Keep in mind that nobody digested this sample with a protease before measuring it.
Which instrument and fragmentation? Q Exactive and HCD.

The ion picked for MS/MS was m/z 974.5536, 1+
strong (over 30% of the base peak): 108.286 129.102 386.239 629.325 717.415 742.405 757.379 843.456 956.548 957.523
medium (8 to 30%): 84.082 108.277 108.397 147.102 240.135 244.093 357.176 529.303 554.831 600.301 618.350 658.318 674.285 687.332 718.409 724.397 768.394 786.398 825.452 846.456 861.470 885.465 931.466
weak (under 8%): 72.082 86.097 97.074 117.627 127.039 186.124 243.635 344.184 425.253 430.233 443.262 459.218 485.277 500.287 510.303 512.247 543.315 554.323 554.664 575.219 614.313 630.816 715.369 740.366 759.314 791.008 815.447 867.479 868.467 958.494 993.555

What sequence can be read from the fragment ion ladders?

Neutral mass 973.546 Da (precursor m/z 974.5536, 1+).

b ions read from the N-terminal end; the starting point is a proton (1.007):
b ion 386.239: +385.232 = a gap, left open
b ion 443.262: +57.023 = G
b ion 500.287: +57.025 = G
b ion 629.325: +129.038 = E
b ion 742.405: +113.080 = L/I
b ion 843.456: +101.051 = T
Difference between MH+ less water and the last b ion: 113.09 = L/I

Together the steps give [gap 385.232]GGELTL, with each open stretch written as its mass. Any L could be I.

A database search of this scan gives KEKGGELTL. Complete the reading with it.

- KEK: calculated 385.233, observed 385.232
Calculated mass 973.544 Da; observed 973.546 Da.

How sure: 0.99
Fragment annotation:
* 742.405 = b(7)
* 843.456 = b(8)
* 956.548 = p-H2O
* 629.325 = b(6)
* 717.415 = y(7)
* 386.239 = b(3)
* 957.523 = p-NH3
* 357.176 = internal GGEL
* 244.093 = internal GGE
* 84.082 = immonium K-NH3
* 846.456 = y(8)
* 825.452 = b(8)-H2O
* 724.397 = b(7)-H2O
* 443.262 = b(4)
* 186.124 = internal KG
* 86.097 = immonium L/I
* 500.287 = b(5)
* 344.184 = internal ELT
* 425.253 = b(4)-H2O